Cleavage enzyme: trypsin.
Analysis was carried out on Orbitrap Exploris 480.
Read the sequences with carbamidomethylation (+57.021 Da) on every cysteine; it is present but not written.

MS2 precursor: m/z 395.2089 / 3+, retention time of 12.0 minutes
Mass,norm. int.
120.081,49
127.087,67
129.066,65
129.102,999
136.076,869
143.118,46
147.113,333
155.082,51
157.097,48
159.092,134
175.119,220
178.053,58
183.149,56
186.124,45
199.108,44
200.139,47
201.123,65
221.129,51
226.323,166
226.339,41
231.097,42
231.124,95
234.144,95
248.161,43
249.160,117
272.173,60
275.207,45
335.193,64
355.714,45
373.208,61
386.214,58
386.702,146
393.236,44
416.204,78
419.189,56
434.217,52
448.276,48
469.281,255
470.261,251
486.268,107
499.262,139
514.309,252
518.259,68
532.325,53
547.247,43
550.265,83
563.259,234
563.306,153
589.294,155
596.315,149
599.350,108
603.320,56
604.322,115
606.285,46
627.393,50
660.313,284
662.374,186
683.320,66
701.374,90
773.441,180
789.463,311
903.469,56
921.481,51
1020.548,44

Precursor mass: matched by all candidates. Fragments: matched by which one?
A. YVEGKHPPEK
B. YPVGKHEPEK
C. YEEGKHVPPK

Option: A; peptide: YVEGKHPPEK. Totals of matched b and y ions: 5 for A, 3 for B and 2 for C.

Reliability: secure
Assigned peaks:
y1-18	129.102
imm Y	136.076
y1	147.113
y3	373.208
y4	470.261
y8-18	903.469
y8	921.481
y9	1020.548
Probable second peptide in the scan: KVDITSK [z=2] - y2 234.144, y3 335.193, y4 448.276, y5 563.306, y6 662.374